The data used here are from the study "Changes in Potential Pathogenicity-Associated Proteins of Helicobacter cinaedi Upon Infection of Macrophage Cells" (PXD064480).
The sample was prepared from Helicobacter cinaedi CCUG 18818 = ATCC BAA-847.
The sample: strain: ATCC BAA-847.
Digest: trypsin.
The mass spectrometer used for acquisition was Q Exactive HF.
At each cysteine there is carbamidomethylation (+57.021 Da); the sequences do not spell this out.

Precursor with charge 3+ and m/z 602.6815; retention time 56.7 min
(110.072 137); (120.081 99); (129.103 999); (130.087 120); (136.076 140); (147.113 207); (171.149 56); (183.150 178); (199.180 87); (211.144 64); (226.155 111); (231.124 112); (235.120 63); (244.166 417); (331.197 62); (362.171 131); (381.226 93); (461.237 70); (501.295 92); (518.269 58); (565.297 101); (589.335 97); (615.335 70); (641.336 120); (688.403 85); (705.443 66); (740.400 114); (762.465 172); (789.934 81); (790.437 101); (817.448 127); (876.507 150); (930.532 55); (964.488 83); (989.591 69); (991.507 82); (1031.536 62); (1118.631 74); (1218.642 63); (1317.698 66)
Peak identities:
147.113 y1 +K
244.166 y2 +P
381.226 y3 +H
705.443 y6 +PVK
762.465 y7 +G
876.507 y8 +N
989.591 y9 +L
1118.631 y10 +E
740.400 y13^2 +FDV
789.934 y14^2 +V
589.335 b5
688.403 b6 +V
817.448 b7 +E
930.532 b8 +L
129.103 y1-H2O
130.087 y1-NH3
226.155 y2-H2O
211.144 b2-NH3
235.120 internal HP
362.171 internal VFD
461.237 internal VVFD
110.072 imm H
120.081 imm F
790.437 y14^2 13C
Possible identities:
* KVVFDVELNGPVKHPK: 0.99
Molecular formula: C84H136N22O22
Monoisotopic mass: 1805.0200 Da
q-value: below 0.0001